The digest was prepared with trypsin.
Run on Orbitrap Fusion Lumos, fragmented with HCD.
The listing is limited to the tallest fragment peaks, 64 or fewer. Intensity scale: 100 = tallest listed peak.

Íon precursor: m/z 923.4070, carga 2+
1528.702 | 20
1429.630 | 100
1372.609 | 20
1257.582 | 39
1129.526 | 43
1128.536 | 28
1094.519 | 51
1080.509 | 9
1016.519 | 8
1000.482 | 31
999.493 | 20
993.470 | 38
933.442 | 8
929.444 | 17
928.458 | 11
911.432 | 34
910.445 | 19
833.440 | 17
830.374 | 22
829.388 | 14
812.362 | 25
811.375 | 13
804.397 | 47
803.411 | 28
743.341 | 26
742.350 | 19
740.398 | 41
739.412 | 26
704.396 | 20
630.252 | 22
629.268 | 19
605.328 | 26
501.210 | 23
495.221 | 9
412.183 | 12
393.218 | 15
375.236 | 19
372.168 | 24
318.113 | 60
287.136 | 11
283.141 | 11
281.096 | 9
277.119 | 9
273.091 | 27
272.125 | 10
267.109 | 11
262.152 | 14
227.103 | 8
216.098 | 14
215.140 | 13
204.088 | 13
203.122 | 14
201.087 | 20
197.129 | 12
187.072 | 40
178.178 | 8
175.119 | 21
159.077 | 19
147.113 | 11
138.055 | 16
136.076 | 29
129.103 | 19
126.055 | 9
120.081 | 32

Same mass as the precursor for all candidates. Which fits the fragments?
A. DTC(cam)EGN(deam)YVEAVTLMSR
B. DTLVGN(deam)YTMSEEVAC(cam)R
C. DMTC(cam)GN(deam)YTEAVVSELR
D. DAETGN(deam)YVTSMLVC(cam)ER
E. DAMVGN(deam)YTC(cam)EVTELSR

E, which is DAMVGN(deam)YTC(cam)EVTELSR.

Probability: 99%
Labelled peaks:
m/z 136.076: immonium Y
m/z 159.077: a2
m/z 175.119: y1
m/z 187.072: b2
m/z 262.152: y2
m/z 272.125: int. VGN(deam)
m/z 318.113: b3
m/z 375.236: y3
m/z 605.328: y5
m/z 704.396: y6
m/z 830.374: y14++
m/z 833.440: y7
m/z 993.470: y8
m/z 1094.519: y9
m/z 1257.582: y10
m/z 1372.609: y11
m/z 1429.630: y12
m/z 1528.702: y13